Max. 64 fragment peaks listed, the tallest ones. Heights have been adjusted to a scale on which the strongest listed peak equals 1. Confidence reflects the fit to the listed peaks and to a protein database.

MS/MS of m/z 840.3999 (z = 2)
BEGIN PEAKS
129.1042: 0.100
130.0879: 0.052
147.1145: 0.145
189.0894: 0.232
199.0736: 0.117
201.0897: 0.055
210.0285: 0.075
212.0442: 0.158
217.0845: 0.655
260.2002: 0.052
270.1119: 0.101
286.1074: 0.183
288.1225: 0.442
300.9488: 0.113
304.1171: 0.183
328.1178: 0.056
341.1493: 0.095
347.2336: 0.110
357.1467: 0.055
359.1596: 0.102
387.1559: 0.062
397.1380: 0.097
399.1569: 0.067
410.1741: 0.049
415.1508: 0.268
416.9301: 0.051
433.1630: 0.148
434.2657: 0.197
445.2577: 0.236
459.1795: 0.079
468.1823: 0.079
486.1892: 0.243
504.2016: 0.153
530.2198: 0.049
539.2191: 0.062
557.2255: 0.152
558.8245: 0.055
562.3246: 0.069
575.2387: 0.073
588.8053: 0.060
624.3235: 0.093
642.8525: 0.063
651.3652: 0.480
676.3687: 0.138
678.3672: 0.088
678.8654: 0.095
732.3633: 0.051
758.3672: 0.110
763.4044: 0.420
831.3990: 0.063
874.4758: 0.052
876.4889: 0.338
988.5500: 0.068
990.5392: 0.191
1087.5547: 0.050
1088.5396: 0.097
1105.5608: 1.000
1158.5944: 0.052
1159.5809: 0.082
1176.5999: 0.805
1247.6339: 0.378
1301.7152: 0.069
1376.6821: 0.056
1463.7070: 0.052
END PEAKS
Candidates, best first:
1. SESEAAN[Deamidated]NLSNQSSLK - good
2. SESEAANN[Deamidated]LSNQSSLK - speculative
Elemental formula: C66H110N20O31
Calculated mass: 1678.7646 Da
Matched intensity: 77%
Cleavages seen: 14 of 15
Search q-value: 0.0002
Protein match: Transcription termination/antitermination protein NusA (nusA, A0AB35FXI8)
Location: 343-358
Observed mass: 1678.785 Da
Residues the ladder does not order: S1-E2
Identified fragments under the best match: 129.1042 (y1-H2O), 130.0879 (y1-NH3), 147.1145 (y1), 189.0894 (a2), 199.0736 (b2-H2O), 201.0897 (internal-EA), 217.0845 (b2), 260.2002 (y2), 270.1119 (internal-SEA-H2O), 286.1074 (b3-H2O), 288.1225 (internal-SEA), 304.1171 (b3), 347.2336 (y3), 359.1596 (internal-SEAA), 387.1559 (internal-EAAN[Deamidated]), 415.1508 (b4-H2O), 433.1630 (b4), 434.2657 (y4), 486.1892 (b5-H2O), 504.2016 (b5), 557.2255 (b6-H2O), 562.3246 (y5), 575.2387 (b6), 588.8053 (y11^2), 624.3235 (y12^2), 676.3687 (y6), 732.3633 (y14^2), 763.4044 (y7), 831.3990 (precursor-H2O^2), 876.4889 (y8), 990.5392 (y9), 1087.5547 (y10-H2O), 1088.5396 (y10-NH3), 1105.5608 (y10), 1158.5944 (y11-H2O), 1159.5809 (y11-NH3), 1176.5999 (y11), 1247.6339 (y12), 1376.6821 (y13), 1463.7070 (y14)

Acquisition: Recorded for this sample: material: bacterial cells; medium: meat simulation medium; time: exponential growth phase. Digest: trypsin. Mass spectrometer: Q Exactive HF-X. Fragmentation method: HCD.